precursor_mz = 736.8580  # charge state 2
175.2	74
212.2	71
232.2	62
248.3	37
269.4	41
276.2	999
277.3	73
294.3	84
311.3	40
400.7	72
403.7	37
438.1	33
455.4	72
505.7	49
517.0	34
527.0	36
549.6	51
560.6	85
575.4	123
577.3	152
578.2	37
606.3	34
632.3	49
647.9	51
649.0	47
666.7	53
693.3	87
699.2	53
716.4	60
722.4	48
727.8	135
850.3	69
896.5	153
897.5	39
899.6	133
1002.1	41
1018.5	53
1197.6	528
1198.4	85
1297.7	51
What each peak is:
175.2	y1 +R
276.2	y2 +T
577.3	y5 +SVD
850.3	y8 +GTD
1018.5	y10 +PA
693.3	y14(2+)
455.4	b5
896.5	b10
1197.6	b13 +SVD
606.3	b7-NH3
727.8	precursor-H2O(2+)
578.2	y5+i
897.5	b10+i
1198.4	b13+i
Top candidate: SGPGRPAGTDSVDTR (prob. 90%)
Theoretical neutral mass: 1471.7015 Da; Mass error: -0.1 ppm; From protein: Transcriptional regulatory protein (Possibly TetR-family) (MSMEI_1528, I7G4A8); Location: 9-23; Measured neutral mass: 1471.701 Da; Residues the ladder does not order: G2-R5, P6-A7, G8-D10, S11-D13

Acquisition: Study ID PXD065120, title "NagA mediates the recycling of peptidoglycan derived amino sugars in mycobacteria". The biological material was derived from Mycolicibacterium smegmatis. Experimental condition: material: whole cells; medium: Middlebrook 7H9; time: mid-exponential phase (OD600 0.8); genotype: wild type. Digestion: trypsin. Spectrometer: Orbitrap Fusion. Fragment masses are of low resolution, good to about 0.5 m/z.